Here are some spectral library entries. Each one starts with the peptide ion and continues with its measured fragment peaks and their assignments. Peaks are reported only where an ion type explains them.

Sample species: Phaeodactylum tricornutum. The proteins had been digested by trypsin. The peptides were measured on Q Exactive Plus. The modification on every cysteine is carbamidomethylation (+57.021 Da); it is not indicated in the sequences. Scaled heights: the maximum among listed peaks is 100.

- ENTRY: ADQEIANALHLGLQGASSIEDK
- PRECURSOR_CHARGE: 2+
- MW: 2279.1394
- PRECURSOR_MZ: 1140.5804
Peak m/z | relative abundance % | annotation
258.107 | 37 | QE internal
262.139 | 66 | y2
315.129 | 41 | b3
373.170 | 41 | y3-H2O
391.181 | 41 | y3
444.171 | 100 | b4
504.266 | 27 | y4
557.255 | 36 | b5
591.297 | 35 | y5
610.281 | 13 | b6-H2O
628.292 | 20 | b6
678.329 | 46 | y6
749.370 | 14 | y7
796.343 | 22 | b8-NH3
806.385 | 56 | y8
813.369 | 45 | b8
862.455 | 16 | y17^2
909.426 | 13 | b9-NH3
917.422 | 20 | y9-NH3
926.457 | 16 | b9
934.446 | 19 | y9
1035.519 | 15 | a10
1039.031 | 18 | y20-NH3^2
1047.536 | 30 | y10
1063.514 | 44 | b10
1104.551 | 100 | y11
1131.577 | 15 | precursor-H2O^2
1132.069 | 31 | precursor-NH3^2
1176.599 | 46 | b11
1217.634 | 61 | y12
1233.617 | 20 | b12
1346.702 | 22 | b13
1354.693 | 85 | y13
1467.776 | 39 | y14
1474.754 | 21 | b14
1538.815 | 22 | y15
1602.830 | 15 | b16
1652.853 | 30 | y16
1723.894 | 44 | y17
//
Probability: 99%